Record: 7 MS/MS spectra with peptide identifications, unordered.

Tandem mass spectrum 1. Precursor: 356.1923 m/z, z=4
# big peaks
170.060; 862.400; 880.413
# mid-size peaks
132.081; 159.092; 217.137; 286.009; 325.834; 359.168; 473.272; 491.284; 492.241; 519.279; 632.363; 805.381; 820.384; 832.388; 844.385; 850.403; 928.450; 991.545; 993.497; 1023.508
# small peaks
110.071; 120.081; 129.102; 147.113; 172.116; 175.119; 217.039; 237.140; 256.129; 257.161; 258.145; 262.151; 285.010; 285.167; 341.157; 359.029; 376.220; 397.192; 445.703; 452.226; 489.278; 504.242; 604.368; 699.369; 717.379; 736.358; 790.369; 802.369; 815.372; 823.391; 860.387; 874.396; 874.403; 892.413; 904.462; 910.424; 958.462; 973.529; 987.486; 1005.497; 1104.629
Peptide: WMLAGRPHPTQK
Estimated probability: 90%
Chemical formula: C64H100N20O15S
Precursor mass error: +0.2 ppm
Ion assignments: 110.071: immonium H | 129.102: y1-H2O | 147.113: y1 | 159.092: immonium W | 237.140: y4²⁺ | 257.161: y2-H2O | 258.145: y2-NH3 | 376.220: y3 | 473.272: y4 | 973.529: y9-H2O | 991.545: y9 | 1104.629: y10

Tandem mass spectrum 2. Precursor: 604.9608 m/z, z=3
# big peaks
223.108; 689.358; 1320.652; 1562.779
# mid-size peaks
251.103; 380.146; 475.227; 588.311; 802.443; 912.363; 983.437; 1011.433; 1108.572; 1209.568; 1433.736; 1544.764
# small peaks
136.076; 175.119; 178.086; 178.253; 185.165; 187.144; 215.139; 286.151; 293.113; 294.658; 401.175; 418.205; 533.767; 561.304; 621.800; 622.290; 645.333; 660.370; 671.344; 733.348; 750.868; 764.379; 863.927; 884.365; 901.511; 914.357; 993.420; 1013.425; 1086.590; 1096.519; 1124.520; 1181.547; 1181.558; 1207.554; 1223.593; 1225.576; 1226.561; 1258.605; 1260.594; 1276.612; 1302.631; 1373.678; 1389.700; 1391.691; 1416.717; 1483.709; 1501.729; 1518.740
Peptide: GKEFSQSSC[Carbamidomethyl]LQTRER
Estimated probability: 90%
Chemical formula: C73H121N25O27S
Precursor mass error: +1.2 ppm
Ion assignments: 175.119: y1 | 223.108: b4-NH3²⁺ | 286.151: y2-H2O | 561.304: y4 | 671.344: y5-H2O | 689.358: y5 | 802.443: y6 | 993.420: b9-H2O | 1011.433: b9 | 1124.520: b10

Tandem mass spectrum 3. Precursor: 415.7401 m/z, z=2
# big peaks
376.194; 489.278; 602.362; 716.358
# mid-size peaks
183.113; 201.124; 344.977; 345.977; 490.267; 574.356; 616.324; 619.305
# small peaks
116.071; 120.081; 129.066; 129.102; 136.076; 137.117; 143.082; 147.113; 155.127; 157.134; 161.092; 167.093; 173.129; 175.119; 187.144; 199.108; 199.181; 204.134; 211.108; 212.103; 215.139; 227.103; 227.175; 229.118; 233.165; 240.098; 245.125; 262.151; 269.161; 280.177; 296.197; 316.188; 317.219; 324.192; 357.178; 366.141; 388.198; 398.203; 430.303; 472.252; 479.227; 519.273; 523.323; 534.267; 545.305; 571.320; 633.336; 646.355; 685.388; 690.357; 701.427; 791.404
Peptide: EVIINSR
Estimated probability: 99%
Chemical formula: C35H63N11O12
Precursor mass error: -0.1 ppm
Ion assignments: 175.119: y1 | 201.124: a2 | 211.108: b2-H2O | 229.118: b2 | 245.125: y2-NH3 | 262.151: y2 | 324.192: b3-H2O | 376.194: y3 | 472.252: y4-NH3 | 489.278: y4 | 602.362: y5 | 701.427: y6

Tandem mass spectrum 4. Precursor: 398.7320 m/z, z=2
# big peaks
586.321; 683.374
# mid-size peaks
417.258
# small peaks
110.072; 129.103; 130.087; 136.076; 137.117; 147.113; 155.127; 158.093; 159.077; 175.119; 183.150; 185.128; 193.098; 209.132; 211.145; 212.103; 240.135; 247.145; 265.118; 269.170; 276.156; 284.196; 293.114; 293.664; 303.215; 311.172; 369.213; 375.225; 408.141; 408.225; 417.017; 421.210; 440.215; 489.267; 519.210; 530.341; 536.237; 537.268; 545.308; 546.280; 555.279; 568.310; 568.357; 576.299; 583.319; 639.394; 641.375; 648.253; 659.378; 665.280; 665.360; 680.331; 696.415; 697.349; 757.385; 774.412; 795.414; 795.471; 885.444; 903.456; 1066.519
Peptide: IPPNVEK
Estimated probability: 99%
Chemical formula: C36H61N9O11
Precursor mass error: +0.5 ppm
Ion assignments: 129.103: y1-H2O | 130.087: y1-NH3 | 147.113: y1 | 183.150: a2 | 211.145: b2 | 212.103: internal-PN | 276.156: y2 | 293.664: y5²⁺ | 311.172: internal-PNV | 375.225: y3 | 408.225: internal-PPNV | 440.215: internal-PNVE | 489.267: y4 | 537.268: internal-PPNVE | 568.310: y5-H2O | 586.321: y5 | 665.360: y6-H2O | 683.374: y6

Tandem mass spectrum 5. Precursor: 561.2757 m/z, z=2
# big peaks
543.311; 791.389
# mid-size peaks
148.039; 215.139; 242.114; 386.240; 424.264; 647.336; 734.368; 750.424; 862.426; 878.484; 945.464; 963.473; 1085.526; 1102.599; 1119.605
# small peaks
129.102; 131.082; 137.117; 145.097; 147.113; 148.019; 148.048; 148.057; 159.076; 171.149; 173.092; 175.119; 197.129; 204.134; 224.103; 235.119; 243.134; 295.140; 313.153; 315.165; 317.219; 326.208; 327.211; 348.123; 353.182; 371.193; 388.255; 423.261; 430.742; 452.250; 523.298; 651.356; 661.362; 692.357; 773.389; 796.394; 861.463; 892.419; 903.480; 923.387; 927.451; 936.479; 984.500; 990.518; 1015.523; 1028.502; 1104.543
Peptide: GTTAGSSGDALGK
Estimated probability: 99%
Chemical formula: C44H76N14O20
Precursor mass error: +0.7 ppm
Ion assignments: 129.102: y1-H2O | 131.082: a2 | 147.113: y1 | 159.076: b2 | 204.134: y2 | 242.114: b3-H2O | 313.153: b4-H2O | 315.165: y7-H2O²⁺ | 317.219: y3 | 388.255: y4 | 647.336: y7 | 734.368: y8 | 791.389: y9 | 862.426: y10 | 945.464: y11-H2O | 963.473: y11

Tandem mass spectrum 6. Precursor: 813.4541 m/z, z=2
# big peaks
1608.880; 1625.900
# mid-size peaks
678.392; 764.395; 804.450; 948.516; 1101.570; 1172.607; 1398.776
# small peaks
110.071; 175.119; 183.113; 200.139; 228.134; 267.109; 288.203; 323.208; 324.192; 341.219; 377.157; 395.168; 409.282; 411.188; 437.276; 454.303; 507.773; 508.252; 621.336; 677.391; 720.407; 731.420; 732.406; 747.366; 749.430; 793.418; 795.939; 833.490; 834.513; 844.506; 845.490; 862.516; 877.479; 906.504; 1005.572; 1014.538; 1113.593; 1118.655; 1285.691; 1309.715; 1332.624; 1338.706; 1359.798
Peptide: QVLIASHLPSYELR
Estimated probability: 99%
Chemical formula: C74H120N20O21
Precursor mass error: -0.0 ppm
Ion assignments: 110.071: immonium H | 175.119: y1 | 200.139: a2 | 228.134: b2 | 288.203: y2 | 323.208: b3-H2O | 324.192: b3-NH3 | 341.219: b3 | 437.276: b4-NH3 | 454.303: b4 | 507.773: y8²⁺ | 731.420: b7-H2O | 732.406: b7-NH3 | 747.366: y6-NH3 | 749.430: b7 | 764.395: y6 | 804.450: precursor-H2O²⁺ | 844.506: b8-H2O | 845.490: b8-NH3 | 862.516: b8 | 877.479: y7 | 1014.538: y8 | 1101.570: y9 | 1172.607: y10 | 1285.691: y11 | 1338.706: b12 | 1398.776: y12 | 1625.900: precursor

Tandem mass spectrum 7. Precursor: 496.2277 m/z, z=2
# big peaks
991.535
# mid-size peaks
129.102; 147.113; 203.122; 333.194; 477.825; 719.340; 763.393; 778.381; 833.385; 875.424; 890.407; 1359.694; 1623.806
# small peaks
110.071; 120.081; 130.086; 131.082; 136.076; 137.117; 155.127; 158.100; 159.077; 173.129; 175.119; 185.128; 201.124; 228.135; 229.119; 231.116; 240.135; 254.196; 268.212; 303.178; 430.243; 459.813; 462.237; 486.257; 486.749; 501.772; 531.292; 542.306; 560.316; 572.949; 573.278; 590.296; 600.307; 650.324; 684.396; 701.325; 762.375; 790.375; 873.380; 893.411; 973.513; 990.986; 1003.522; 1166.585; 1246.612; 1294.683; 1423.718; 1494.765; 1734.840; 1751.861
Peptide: TGNEQEWK
Estimated probability: 99%
Chemical formula: C42H62N12O16
Precursor mass error: +0.2 ppm
Ion assignments: 129.102: y1-H2O | 130.086: y1-NH3 | 131.082: a2 | 147.113: y1 | 159.077: b2 | 333.194: y2 | 462.237: y3 | 590.296: y4 | 701.325: y5-H2O | 719.340: y5 | 833.385: y6 | 873.380: y7-NH3 | 890.407: y7

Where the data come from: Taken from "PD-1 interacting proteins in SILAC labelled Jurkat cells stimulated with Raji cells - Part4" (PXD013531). The sample material stems from Homo sapiens. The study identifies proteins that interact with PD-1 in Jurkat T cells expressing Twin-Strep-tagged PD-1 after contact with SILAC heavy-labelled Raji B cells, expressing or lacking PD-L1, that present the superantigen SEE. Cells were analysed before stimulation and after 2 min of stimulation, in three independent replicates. The protein sample was treated with trypsin for digestion. MS/MS acquired on Orbitrap Fusion Lumos. Peaks come from MaxQuant's processed lists, in which most multiply charged fragments are given as 1+.